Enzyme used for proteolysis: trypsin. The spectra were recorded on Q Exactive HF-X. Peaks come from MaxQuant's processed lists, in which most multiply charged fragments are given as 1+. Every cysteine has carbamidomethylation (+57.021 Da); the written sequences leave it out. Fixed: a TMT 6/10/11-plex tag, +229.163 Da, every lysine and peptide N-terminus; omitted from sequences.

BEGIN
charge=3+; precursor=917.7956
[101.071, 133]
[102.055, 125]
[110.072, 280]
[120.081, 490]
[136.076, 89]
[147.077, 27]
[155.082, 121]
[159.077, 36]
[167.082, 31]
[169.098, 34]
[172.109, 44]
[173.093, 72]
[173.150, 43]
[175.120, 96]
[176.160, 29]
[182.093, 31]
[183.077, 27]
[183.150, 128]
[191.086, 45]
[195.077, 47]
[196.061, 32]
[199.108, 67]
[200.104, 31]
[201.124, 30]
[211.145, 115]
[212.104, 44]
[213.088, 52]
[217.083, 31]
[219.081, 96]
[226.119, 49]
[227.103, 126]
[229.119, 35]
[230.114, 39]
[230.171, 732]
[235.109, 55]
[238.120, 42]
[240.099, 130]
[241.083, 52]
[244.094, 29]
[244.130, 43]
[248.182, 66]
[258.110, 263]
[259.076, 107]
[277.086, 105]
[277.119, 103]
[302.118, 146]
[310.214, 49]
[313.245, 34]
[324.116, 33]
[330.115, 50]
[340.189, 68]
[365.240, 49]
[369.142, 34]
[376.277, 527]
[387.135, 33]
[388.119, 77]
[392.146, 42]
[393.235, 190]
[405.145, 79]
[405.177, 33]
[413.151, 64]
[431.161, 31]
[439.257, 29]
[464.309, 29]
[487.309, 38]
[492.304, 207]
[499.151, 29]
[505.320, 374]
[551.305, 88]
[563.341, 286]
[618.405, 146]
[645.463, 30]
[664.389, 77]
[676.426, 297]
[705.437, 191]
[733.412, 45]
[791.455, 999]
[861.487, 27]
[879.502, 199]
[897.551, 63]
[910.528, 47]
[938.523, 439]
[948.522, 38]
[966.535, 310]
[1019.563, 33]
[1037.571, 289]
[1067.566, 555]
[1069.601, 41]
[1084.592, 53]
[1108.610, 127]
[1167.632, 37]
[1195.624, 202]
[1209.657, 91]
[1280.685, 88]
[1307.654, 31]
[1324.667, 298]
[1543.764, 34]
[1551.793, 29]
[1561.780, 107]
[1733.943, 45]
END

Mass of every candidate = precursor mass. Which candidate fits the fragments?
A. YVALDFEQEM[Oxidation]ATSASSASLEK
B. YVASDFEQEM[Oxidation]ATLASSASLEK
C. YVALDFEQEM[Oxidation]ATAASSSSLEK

Choice C (YVALDFEQEM[Oxidation]ATAASSSSLEK). Matched fragment ions of the b and y series: 16 for A, 7 for B and 19 for C.

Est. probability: 99%
Fragment annotation:
imm(Q): 101.071
imm(E): 102.055
imm(F): 120.081
imm(Y): 136.076
internal-AT-H2O: 155.082
internal-AS: 159.077
internal-AT: 173.093
internal-M[Oxidation]A-CO: 191.086
internal-SL: 201.124
internal-AAS-H2O: 212.104
internal-M[Oxidation]A: 219.081
internal-ATA-H2O: 226.119
internal-LD: 229.119
internal-AAS: 230.114
whole tag: 230.171
internal-EQ-H2O: 240.099
internal-ATA: 244.130
internal-EQ: 258.110
internal-EM[Oxidation]-H2O: 259.076
internal-EM[Oxidation]: 277.086
internal-FE: 277.119
a1: 365.240
y1: 376.277
internal-QEM[Oxidation]-H2O: 387.135
internal-DFE: 392.146
b1: 393.235
internal-QEM[Oxidation]: 405.145
internal-FEQ: 405.177
a2: 464.309
y2-H2O: 487.309
b2: 492.304
y2: 505.320
b3: 563.341
y3: 618.405
b4: 676.426
y4: 705.437
b5: 791.455
y6-H2O: 861.487
y6: 879.502
a6: 910.528
b6: 938.523
y7-H2O: 948.522
y7: 966.535
y8-H2O: 1019.563
y8: 1037.571
b7: 1067.566
y9: 1108.610
a8: 1167.632
b8: 1195.624
y10: 1209.657
y11: 1280.685
b9: 1324.667